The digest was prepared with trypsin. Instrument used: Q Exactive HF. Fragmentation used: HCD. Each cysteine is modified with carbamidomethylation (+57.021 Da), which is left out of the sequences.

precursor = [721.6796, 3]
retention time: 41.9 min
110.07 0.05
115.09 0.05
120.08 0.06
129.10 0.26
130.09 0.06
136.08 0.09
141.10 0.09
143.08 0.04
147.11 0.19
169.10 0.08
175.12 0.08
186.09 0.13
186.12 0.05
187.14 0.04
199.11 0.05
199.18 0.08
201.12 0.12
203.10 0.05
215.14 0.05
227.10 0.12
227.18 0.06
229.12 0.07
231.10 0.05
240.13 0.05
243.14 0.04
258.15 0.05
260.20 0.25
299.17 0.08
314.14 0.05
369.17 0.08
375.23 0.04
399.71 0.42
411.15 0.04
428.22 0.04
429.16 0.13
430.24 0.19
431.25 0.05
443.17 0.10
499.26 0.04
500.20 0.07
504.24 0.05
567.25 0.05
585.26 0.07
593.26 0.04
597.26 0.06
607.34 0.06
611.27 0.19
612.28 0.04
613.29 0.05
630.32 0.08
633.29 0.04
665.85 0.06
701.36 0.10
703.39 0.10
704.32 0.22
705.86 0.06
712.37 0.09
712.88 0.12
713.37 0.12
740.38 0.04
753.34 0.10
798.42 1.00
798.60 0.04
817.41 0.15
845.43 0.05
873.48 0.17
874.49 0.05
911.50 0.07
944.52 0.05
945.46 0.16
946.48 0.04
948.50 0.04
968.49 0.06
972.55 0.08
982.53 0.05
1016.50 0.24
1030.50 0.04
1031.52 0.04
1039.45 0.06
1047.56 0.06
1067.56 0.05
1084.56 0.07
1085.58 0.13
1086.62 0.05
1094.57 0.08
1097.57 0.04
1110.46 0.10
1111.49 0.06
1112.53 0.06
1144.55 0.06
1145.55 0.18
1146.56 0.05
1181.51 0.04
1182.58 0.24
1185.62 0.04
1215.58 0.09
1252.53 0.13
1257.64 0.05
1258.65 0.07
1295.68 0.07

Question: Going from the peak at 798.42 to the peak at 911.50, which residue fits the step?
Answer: The gap is 113.08, which matches leucine or isoleucine (L/I), residue mass 113.08.

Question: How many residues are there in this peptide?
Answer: Residues: 21.

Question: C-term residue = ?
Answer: Lysine, i.e. K.

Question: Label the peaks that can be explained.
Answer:
y7	798.42
y7 2+	399.71
y1-H2O	129.10
y1	147.11
internal PESEPA	611.27
y3	430.24
internal PESD	429.16
b13	1252.53
b8	753.34
y6	701.36
y5	630.32
b4	369.17
b6	585.26
y8	911.50
internal PESDA	500.20
internal PAPESD	597.26
y1-NH3	130.09
y13 2+	705.86
internal PES	314.14
b6-H2O	567.25
y5-NH3	613.29
b3	240.13
a2	115.09
y9	982.53
y10	1097.57
b12	1181.51
b2	143.08

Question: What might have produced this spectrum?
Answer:
- AAPESEPAPESDALPAAEPWK - firm
Further peaks fit a co-eluting peptide: ANLEAQIAEAEER, charge 2, m/z 722.35; its peaks: y1 175.12, b2 186.09, b3 299.17, b5 499.26, y4 504.24, y5 633.29, y6 704.32, y7 817.41, y8 945.46, y9 1016.50, y10 1145.55